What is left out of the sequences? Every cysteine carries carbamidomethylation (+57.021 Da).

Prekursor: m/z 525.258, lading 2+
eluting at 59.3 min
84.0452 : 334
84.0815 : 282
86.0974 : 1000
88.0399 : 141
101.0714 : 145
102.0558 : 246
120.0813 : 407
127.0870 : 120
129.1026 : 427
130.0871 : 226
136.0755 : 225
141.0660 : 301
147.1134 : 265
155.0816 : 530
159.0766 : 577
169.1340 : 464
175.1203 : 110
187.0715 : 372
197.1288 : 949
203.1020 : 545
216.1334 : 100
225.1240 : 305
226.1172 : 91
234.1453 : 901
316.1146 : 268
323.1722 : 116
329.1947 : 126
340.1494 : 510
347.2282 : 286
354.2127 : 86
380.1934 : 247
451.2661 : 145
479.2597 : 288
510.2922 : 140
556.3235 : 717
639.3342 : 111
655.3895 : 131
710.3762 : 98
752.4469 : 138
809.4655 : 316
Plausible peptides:
* [-17.0265]-QLDAEYISK 99%
Modifications: cyclisation to pyroglutamate on the N-terminus | Calculated mass: 1048.5077 Da | Share of listed intensity explained: 62% | Protein match: LIM zinc-binding domain-containing protein (ELAPOR2, A0ABI7ZFJ8) | Residues: 467-475 | Taxon: Felis catus | Measured neutral mass: 1048.501 Da | Order taken from the database: Q1-L2
Peak annotations: {"a1": 84.0452, "immonium K-NH3": 84.0815, "immonium L/I": 86.0974, "immonium D": 88.0399, "immonium Q": 101.0714, "immonium E": 102.0558, "y1-H2O": 129.1026, "y1-NH3": 130.0871, "immonium Y": 136.0755, "y1": 147.1134, "internal DA-CO": 159.0766, "internal DA": 187.0715, "a2": 197.1288, "y2-H2O": 216.1334, "b2": 225.1240, "y2": 234.1453, "internal DAE": 316.1146, "b3": 340.1494, "y3": 347.2282, "y4": 510.2922, "y5": 639.3342, "y6": 710.3762}

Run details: The biological source of the sample is Felis catus. Conditions of this sample: material: brain tissue; health: healthy. Cleaved with trypsin. MS2 spectra: HCD, acquired on Q Exactive HF.